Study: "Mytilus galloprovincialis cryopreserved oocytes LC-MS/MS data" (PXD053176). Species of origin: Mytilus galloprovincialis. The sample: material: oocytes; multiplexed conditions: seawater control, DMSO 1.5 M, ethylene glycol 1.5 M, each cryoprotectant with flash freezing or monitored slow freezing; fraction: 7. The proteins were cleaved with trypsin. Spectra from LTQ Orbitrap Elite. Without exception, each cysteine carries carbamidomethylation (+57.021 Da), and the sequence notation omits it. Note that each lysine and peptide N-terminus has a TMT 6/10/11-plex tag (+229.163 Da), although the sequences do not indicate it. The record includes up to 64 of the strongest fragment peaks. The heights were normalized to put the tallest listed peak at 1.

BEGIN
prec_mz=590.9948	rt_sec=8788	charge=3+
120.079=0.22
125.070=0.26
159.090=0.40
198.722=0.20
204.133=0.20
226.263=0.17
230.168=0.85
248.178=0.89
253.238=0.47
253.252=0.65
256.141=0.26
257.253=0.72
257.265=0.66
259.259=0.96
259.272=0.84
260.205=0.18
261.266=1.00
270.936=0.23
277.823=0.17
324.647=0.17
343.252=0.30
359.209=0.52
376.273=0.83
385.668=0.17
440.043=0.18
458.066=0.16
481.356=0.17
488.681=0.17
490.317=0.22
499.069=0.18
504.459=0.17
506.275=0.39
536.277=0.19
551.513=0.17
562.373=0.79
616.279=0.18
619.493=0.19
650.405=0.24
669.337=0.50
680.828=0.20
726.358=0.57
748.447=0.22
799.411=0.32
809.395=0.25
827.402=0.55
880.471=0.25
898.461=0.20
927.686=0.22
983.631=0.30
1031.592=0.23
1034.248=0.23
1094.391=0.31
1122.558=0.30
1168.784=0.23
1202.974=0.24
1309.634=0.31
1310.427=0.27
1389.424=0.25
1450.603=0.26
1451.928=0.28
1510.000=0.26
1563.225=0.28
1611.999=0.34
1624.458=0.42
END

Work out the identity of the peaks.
{"376.273": "y1", "562.373": "y3", "748.447": "y4", "359.209": "b1", "506.275": "b2", "669.337": "b3", "726.358": "b4", "827.402": "b5", "809.395": "b5-H2O", "799.411": "a5", "120.079": "imm F", "159.090": "imm W", "230.168": "tag ion"}

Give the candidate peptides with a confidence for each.
EFYGTVPWSVK 99%

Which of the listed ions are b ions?
b1, b2, b3, b4 and b5.